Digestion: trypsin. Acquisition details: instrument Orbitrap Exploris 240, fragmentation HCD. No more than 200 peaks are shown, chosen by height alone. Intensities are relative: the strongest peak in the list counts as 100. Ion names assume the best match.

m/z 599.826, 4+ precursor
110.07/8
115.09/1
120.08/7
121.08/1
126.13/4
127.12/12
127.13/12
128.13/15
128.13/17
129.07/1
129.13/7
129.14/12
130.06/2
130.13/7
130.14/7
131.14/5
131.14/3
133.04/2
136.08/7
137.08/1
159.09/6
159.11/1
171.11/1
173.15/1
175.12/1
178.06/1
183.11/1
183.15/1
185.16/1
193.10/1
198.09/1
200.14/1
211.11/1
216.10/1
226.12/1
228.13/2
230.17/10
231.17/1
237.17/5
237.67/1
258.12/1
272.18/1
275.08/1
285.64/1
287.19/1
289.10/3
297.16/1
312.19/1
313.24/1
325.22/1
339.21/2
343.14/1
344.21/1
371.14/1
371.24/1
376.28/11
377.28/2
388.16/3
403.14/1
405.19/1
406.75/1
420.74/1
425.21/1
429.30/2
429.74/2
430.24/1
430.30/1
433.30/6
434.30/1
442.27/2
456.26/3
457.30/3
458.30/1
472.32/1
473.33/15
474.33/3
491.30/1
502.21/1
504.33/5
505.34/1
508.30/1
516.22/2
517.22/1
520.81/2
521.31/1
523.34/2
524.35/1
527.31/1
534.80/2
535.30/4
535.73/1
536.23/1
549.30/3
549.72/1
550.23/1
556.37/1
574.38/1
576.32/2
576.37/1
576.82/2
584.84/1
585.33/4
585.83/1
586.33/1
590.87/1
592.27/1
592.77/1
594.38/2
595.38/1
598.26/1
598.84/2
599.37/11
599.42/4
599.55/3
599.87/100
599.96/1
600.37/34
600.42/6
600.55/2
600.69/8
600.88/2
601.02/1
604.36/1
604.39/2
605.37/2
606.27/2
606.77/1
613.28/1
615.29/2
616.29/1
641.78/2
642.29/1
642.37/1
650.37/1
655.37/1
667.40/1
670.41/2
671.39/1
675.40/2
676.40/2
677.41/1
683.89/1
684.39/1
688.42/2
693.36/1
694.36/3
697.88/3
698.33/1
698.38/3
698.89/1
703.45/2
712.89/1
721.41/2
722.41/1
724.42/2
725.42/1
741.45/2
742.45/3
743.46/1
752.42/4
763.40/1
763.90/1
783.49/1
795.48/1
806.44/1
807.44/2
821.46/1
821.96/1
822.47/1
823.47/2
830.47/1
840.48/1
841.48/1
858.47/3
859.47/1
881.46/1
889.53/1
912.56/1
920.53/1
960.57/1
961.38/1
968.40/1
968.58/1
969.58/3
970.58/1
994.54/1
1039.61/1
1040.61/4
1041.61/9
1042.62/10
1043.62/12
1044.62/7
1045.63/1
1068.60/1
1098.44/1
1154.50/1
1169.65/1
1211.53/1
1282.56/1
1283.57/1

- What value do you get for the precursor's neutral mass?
  The m/z less the proton mass (1.00728), all multiplied by 4, is 2395.275 Da.

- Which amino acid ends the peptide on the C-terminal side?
  Lysine, symbol K.

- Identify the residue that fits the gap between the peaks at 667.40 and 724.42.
  Difference 57.02, in line with glycine (G) (residue mass 57.02).

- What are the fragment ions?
  imm. H = 110.07 | imm. F = 120.08 | imm. F iso1 = 121.08 | reporter = 126.13 | reporter = 127.12 | reporter = 127.13 | reporter = 128.13 | reporter = 128.13 | reporter = 129.13 | reporter = 129.14 | reporter = 130.13 | reporter = 130.14 | reporter = 131.14 | reporter = 131.14 | imm. Y = 136.08 | imm. Y iso1 = 137.08 | intact tag = 230.17 | intact tag iso1 = 231.17 | internal PIT = 312.19 | y1 = 376.28 | y1 iso1 = 377.28 | b6^2+ = 429.74 | b6^2+ iso1 = 430.24 | y2 = 433.30 | y2 iso1 = 434.30 | y3 = 504.33 | y3 iso1 = 505.34 | b8^2+ = 534.80 | b9-H2O^2+ = 576.32 | b9-H2O^2+ iso1 = 576.82 | b9^2+ = 585.33 | b9^2+ iso1 = 585.83 | b9^2+ iso2 = 586.33 | b4 = 650.37 | y4 = 667.40 | b11^2+ = 697.88 | b11^2+ iso1 = 698.38 | b11^2+ iso2 = 698.89 | b5 = 721.41 | b5 iso1 = 722.41 | y5 = 724.42 | y5 iso1 = 725.42 | b12^2+ = 763.40 | b12^2+ iso1 = 763.90 | a6 = 830.47 | b6 = 858.47 | b6 iso1 = 859.47 | a8 = 1040.61 | b8 = 1068.60 | b9 = 1169.65

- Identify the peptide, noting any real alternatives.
  [+229.1629]-YGLSAHPITPQMFGYAGK[+229.1629] 99%